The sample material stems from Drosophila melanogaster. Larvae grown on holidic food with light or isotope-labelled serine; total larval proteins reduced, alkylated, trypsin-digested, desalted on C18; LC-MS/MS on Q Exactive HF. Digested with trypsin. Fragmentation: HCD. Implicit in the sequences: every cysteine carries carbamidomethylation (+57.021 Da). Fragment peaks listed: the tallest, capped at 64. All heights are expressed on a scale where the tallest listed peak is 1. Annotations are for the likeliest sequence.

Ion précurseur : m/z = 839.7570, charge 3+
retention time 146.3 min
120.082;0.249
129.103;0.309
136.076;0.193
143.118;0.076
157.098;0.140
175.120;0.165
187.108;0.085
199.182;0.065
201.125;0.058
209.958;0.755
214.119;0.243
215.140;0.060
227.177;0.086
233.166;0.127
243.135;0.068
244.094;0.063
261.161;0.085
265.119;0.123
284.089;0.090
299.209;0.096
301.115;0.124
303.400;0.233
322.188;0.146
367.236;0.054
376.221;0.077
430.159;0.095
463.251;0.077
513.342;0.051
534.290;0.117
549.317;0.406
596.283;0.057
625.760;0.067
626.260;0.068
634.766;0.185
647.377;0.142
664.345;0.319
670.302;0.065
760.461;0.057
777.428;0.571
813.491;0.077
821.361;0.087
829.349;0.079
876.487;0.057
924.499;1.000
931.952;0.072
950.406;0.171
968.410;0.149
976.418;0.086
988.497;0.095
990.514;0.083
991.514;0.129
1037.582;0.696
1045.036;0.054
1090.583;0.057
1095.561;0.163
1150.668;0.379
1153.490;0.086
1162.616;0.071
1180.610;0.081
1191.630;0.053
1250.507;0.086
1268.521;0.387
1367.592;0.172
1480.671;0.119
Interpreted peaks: y1 (175.120) | y2 (322.188) | y4 (549.317) | y5 (664.345) | y6 (777.428) | y7 (924.499) | y8 (1037.582) | y9 (1150.668) | b4 (596.283) | b7 (968.410) | b9 (1153.490) | b10 (1268.521) | b10++ (634.766) | b11 (1367.592) | b12 (1480.671) | b6-H2O (821.361) | b7-H2O (950.406) | b10-H2O (1250.507) | b10-H2O++ (625.760) | a2 (265.119) | LL-CO internal (199.182) | LL internal (227.177) | LF-CO internal (233.166) | DQ internal (244.094) | LF internal (261.161) | GQD internal (301.115) | DQEG internal (430.159) | immonium F (120.082) | immonium Y (136.076) | b10-H2O++ M+1 (626.260)
Candidates:
#1 EYFRDQEGQDVLLFIDNIFR - 0.99
Chemical formula: C115H169N29O35
Calculated mass: 2516.2336 Da
Bond coverage: 12 of 19
Precursor neutral mass: 2516.249 Da